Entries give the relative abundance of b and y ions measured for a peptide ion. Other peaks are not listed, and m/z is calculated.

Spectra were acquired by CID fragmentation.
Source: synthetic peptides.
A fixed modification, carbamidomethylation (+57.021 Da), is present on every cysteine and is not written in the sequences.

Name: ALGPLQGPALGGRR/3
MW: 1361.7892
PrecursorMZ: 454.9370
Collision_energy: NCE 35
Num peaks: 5
185.128 5 b2
392.233 6 y8++
561.331 9 y11++
580.345 1 b6
589.841 100 y12++

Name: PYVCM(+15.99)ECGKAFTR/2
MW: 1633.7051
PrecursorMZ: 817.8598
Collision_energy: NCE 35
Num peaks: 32
261.123 31 b2
276.167 15 y2
360.192 27 b3
420.213 3 y7++
423.235 44 y3
484.735 3 y8++
494.272 95 y4
520.222 26 b4
558.252 8 y9++
571.227 1 b9++
606.746 37 b10++
622.367 21 y5
638.268 49 y10++
667.258 14 b5
679.389 59 y6
680.280 21 b11++
687.802 100 y11++
730.804 4 b12++
769.333 64 y12++
796.300 40 b6
839.419 78 y7
956.331 13 b7
968.462 53 y8
1013.353 8 b8
1115.497 35 y9
1141.448 36 b9
1212.485 50 b10
1275.528 82 y10
1359.553 14 b11
1374.596 22 y11
1460.601 12 b12
1537.660 1 y12

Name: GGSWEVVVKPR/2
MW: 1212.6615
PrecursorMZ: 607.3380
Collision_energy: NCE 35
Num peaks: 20
175.119 2 y1
272.172 24 y2
349.240 3 y6++
388.162 2 b4
400.267 50 y3
413.761 6 y7++
471.756 3 b9++
499.335 78 y4
506.801 18 y8++
517.204 7 b5
550.317 21 y9++
578.827 5 y10++
598.404 100 y5
616.273 8 b6
697.472 95 y6
715.341 20 b7
814.409 18 b8
826.515 46 y7
1012.594 3 y8
1039.557 1 b10

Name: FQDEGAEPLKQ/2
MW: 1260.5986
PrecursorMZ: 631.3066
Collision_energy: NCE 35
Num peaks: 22
275.171 11 y2
276.134 22 b2
371.708 3 y7++
388.255 3 y3
391.161 11 b3
485.308 100 y4
493.743 2 y9++
520.204 9 b4
557.772 21 y10++
558.272 16 b10++
577.225 7 b5
614.351 59 y5
648.262 5 b6
685.388 5 y6
742.409 25 y7
777.305 44 b7
871.452 15 y8
874.358 6 b8
986.479 70 y9
987.442 52 b9
1114.537 7 y10
1115.537 35 b10

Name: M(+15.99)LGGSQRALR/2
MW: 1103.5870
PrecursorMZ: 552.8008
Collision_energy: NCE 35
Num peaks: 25
175.119 41 y1
261.127 22 b2
288.203 10 y2
318.148 5 b3
322.204 5 y5++
359.240 22 y3
365.720 4 y6++
373.684 4 b7++
375.170 2 b4
394.230 10 y7++
409.203 2 b8++
422.741 19 y8++
462.202 6 b5
465.745 8 b9++
479.283 23 y9++
515.341 13 y4
590.260 2 b6
643.400 6 y5
730.432 2 y6
746.361 14 b7
787.453 2 y7
817.398 11 b8
844.475 11 y8
930.483 100 b9
957.559 7 y9

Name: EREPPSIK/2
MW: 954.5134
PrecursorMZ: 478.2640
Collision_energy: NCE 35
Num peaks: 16
147.113 12 y1
260.197 8 y2
286.151 8 b2
347.229 3 y3
348.669 2 b6++
405.211 7 b7++
413.743 100 y7++
415.194 39 b3
444.282 4 y4
512.246 3 b4
541.334 48 y5
609.299 2 b5
670.377 6 y6
696.331 33 b6
809.415 65 b7
826.478 1 y7

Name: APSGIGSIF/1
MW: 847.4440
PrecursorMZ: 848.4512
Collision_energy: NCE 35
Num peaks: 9
366.202 7 y3
426.235 27 b5
483.256 18 b6
536.308 7 y5
570.288 23 b7
593.329 11 y6
680.361 12 y7
683.372 100 b8
777.414 9 y8

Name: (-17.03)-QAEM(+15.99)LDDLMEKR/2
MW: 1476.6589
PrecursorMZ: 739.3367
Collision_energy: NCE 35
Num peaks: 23
303.214 41 y2
312.119 15 b3
396.208 5 y6++
432.257 21 y3
453.721 3 y7++
459.154 65 b4
510.263 7 y8++
563.297 35 y4
572.238 15 b5
583.781 34 y9++
648.302 5 y10++
652.281 2 b11++
676.381 84 y5
683.821 2 y11++
687.265 19 b6
791.408 100 y6
802.292 34 b7
906.435 78 y7
915.376 16 b8
1019.519 37 y8
1046.417 5 b9
1166.554 1 y9
1175.459 2 b10

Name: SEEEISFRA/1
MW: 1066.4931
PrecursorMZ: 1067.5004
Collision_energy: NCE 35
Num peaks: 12
346.124 2 b3
393.224 3 y3
475.167 11 b4
480.257 4 y4
588.251 7 b5
593.341 48 y5
675.283 2 b6
722.383 65 y6
822.352 1 b7
851.426 100 y7
978.453 46 b8
980.468 4 y8

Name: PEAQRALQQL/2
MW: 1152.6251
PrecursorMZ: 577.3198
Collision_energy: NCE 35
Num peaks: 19
227.103 14 b2
260.160 13 y2
298.140 6 b3
327.172 1 b6++
383.714 3 b7++
388.219 8 y3
426.198 6 b4
447.743 23 b8++
501.303 4 y4
511.773 100 b9++
582.299 7 b5
653.337 14 b6
728.441 10 y6
766.421 54 b7
856.500 7 y7
894.479 60 b8
927.537 29 y8
1022.538 1 b9
1056.580 4 y9